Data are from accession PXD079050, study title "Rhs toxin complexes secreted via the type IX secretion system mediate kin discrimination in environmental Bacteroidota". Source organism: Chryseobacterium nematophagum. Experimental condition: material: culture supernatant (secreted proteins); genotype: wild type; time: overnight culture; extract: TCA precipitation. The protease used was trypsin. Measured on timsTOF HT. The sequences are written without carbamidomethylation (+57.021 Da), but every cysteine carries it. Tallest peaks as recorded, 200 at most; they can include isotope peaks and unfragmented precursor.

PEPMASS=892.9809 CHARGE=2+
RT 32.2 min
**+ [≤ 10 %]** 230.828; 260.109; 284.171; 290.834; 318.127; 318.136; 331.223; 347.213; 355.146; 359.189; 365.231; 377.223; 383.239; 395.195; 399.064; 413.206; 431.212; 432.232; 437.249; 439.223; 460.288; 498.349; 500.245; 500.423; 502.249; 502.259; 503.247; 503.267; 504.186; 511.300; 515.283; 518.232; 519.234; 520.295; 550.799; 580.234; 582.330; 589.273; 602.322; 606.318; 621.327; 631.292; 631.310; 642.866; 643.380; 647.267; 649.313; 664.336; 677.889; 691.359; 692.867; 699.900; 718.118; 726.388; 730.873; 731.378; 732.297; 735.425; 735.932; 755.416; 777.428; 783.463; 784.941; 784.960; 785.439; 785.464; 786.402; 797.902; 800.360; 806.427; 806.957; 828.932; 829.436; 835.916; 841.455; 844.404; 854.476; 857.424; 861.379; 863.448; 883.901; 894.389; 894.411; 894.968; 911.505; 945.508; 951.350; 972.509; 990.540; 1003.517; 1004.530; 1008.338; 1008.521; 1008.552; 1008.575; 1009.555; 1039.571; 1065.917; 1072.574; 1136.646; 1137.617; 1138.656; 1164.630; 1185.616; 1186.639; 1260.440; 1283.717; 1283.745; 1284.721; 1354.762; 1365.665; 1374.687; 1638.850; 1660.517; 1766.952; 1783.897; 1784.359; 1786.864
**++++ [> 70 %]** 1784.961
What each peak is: 284.17 [y2]; 383.24 [y3]; 511.30 [y4]; 582.33 [y5]; 911.51 [y8]; 1008.55 [y9]; 1136.65 [y10]; 1283.72 [y11]; 1354.76 [y12]; 677.89 [y12^2+]; 784.94 [y14^2+]; 318.13 [b3]; 431.21 [b4]; 502.25 [b5]; 649.31 [b6]; 777.43 [b7]; 1003.52 [b9]; 502.26 [b9^2+]; 602.32 [b11^2+]; 1638.85 [b15]; 365.23 [y3-H2O]; 990.54 [y9-H2O]; 413.21 [b4-H2O]; 631.31 [b6-H2O]; 857.42 [b8-NH3]; 1185.62 [b11-H2O]; 692.87 [b13-H2O^2+]; 621.33 [a6]; 1784.96 [p]; 785.44 [y14^2+ M+1]; 1284.72 [y11 M+1]
ID: SETIAFKPESLAQVHK (fairly high, 90%)
Mods: none; Formula: C80H129N21O25; Precursor mass error: +0.2 ppm; Matched intensity: 64%; Precursor neutral mass: 1783.947 Da; Residues the ladder does not order: S1-E2, S10-L11